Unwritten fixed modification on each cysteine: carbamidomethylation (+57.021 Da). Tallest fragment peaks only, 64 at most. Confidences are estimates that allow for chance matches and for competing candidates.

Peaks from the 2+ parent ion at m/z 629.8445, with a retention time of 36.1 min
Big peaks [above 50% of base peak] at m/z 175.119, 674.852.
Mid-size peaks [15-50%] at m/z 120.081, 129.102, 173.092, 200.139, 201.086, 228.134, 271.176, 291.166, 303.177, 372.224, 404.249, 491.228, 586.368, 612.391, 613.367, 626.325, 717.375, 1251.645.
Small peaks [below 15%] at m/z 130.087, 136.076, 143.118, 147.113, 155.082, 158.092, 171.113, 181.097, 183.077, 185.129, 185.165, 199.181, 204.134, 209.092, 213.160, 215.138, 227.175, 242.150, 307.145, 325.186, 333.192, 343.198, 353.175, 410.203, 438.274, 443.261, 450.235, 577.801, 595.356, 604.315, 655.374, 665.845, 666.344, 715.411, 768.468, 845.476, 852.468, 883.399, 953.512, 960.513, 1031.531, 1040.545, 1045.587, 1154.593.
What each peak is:
491.228	y4
129.102	y1-H2O
200.139	a2
228.134	b2
271.176	a3
147.113	y1
845.476	y7
130.087	y1-NH3
307.145	y2
604.315	y5
960.513	y8
768.468	b7
655.374	b6
Best candidate: NIADKLIPSCK
ID confidence: 0.99
Formula: C54H95N15O17S
Share of listed intensity explained: 21%
Cleavages seen: 7 of 10
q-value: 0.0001
Apparently also in the isolation window: EALGGLPPNSTHEQIVAR/3 at m/z 630.33, with y1 175.119, b2 201.086, y5 586.368, y6 715.411, y7 852.468, y8 953.512, y9 1040.545, y10 1154.593, y11 1251.645

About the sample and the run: The sample: organism: Metallosphaera javensis; material: whole cells; treatment: none (host monoculture). The protease here was trypsin. MS2 spectra: HCD, acquired on Orbitrap Exploris 480.